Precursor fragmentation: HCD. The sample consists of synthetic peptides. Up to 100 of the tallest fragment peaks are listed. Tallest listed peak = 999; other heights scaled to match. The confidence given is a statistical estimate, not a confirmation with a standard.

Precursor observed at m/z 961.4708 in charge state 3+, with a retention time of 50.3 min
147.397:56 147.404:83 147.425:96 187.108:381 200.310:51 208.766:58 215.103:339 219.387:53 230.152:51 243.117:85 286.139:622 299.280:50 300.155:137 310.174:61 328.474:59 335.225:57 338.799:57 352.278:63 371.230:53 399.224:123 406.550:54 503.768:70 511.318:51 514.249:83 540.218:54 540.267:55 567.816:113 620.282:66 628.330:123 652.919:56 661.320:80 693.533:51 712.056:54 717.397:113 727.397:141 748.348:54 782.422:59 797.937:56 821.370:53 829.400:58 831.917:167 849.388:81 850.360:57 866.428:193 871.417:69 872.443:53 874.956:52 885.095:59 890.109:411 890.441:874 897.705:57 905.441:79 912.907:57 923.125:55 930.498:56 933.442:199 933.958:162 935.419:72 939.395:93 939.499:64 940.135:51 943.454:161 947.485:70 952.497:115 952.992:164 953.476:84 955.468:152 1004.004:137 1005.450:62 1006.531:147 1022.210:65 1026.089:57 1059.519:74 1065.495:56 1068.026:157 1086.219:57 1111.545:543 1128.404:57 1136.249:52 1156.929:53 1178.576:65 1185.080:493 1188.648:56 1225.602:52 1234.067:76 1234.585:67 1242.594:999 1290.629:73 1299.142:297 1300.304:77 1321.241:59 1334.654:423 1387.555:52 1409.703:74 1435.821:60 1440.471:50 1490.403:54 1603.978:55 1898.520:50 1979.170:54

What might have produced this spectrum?
DVALDFSQEEWEWLKPSQKDLYR
Confidence: 99%

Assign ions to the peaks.
187.108,a2
215.103,b2
286.139,b3
300.155,internal-ALD
371.230,a4
399.224,b4
503.768,y8²⁺
514.249,b5
567.816,y9²⁺
661.320,b6
717.397,y11²⁺
748.348,b7
866.428,y20³⁺
874.956,y13²⁺
890.109,y21³⁺
890.441,y21³⁺ M+1
923.125,y22³⁺
955.468,p-H2O³⁺
1004.004,y15²⁺
1005.450,b9
1006.531,y8
1059.519,y16-NH3²⁺
1068.026,y16²⁺
1111.545,y17²⁺
1185.080,y18²⁺
1242.594,y19²⁺
1290.629,y20-NH3²⁺
1299.142,y20²⁺
1334.654,y21²⁺